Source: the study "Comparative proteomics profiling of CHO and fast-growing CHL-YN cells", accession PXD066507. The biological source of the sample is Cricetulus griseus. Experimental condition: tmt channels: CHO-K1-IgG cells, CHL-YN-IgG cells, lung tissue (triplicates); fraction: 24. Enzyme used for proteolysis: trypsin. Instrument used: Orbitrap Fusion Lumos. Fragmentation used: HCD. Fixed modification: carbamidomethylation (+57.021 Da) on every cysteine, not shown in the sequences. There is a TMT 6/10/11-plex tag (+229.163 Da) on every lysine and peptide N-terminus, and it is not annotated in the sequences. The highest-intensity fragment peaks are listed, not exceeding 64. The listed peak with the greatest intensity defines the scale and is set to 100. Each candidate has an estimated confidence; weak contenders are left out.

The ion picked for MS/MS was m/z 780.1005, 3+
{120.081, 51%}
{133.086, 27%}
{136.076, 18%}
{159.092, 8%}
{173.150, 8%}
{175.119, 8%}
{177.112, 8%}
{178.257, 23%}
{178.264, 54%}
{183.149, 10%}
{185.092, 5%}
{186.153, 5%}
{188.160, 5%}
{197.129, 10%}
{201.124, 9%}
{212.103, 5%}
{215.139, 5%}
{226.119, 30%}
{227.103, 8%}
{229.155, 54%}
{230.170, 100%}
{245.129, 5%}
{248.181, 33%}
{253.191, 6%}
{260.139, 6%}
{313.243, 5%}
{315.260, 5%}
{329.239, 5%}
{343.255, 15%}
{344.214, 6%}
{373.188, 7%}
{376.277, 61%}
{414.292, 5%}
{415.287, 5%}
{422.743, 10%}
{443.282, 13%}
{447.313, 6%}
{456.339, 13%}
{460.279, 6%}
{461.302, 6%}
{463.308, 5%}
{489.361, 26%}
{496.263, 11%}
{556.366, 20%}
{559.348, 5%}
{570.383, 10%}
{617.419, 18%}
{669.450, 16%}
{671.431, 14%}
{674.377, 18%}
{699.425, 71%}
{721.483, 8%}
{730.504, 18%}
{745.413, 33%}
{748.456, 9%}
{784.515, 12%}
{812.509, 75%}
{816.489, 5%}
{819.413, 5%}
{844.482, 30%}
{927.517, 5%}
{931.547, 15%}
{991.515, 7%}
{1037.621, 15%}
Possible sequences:
1. MVVDAVM(ox)M(ox)LDELLQLK - 99%
Elemental formula: C97[13C]8H182N20[15N]2O30S3
Calculated monoisotopic mass: 2337.2763 Da
Error: +1.4 ppm
Share of listed intensity explained: 30%
Cleavages seen: 10 of 15
Order not shown by the fragments: M1-V2, M8-L12
Peak assignments: intact tag = 230.170, y1 = 376.277, b2 = 460.279, y2 = 489.361, b3 = 559.348, y3 = 617.419, b4 = 674.377, y4 = 730.504, b5 = 745.413, a6 = 816.489, b6 = 844.482, b7-CH4SO = 927.517, b7 = 991.515